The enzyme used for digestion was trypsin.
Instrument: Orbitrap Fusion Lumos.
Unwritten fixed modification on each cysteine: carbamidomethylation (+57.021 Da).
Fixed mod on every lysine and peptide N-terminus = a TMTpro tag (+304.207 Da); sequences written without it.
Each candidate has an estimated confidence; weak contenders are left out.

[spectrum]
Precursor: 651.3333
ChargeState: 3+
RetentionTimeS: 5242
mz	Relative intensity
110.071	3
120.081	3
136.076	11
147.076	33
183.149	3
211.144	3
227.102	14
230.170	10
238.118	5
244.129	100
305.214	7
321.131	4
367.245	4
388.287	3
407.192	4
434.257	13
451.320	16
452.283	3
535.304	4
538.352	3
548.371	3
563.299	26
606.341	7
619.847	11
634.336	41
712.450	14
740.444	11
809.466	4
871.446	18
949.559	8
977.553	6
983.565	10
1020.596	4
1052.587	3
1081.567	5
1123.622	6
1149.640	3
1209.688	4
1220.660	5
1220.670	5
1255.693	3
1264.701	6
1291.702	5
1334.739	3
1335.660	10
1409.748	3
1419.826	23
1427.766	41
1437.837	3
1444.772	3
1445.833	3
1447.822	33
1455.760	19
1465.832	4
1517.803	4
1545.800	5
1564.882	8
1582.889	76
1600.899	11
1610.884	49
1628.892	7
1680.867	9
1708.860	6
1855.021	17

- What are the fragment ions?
  y1 = 147.076, y2 = 244.129, y3 = 407.192, y8 = 983.565, b1 = 434.257, b2 = 563.299, b3 = 634.336, b9 = 1335.660, b11 = 1545.800, b12 = 1708.860, y2-17 = 227.102, y9-98 = 1052.587, y10-98 = 1123.622, y11-98 = 1220.670, b6-98 = 871.446, b10-98 = 1334.739, b11-98 = 1447.822, b12-98 = 1610.884, a2 = 535.304, a3 = 606.341, a11 = 1517.803, a12 = 1680.867, internal-PL-28 = 183.149, internal-PL = 211.144, internal-PLR = 367.245, internal-PLRPLY = 740.444, immonium Y = 136.076, cleaved tag = 305.214

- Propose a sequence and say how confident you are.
  EEAPAS[Phospho]PLRPLYPQ
P(correct): 99%

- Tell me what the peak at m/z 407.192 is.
  Ion: y3. m/z: 407.192. Corresponds to the last 3 residues (YPQ), charge 1+.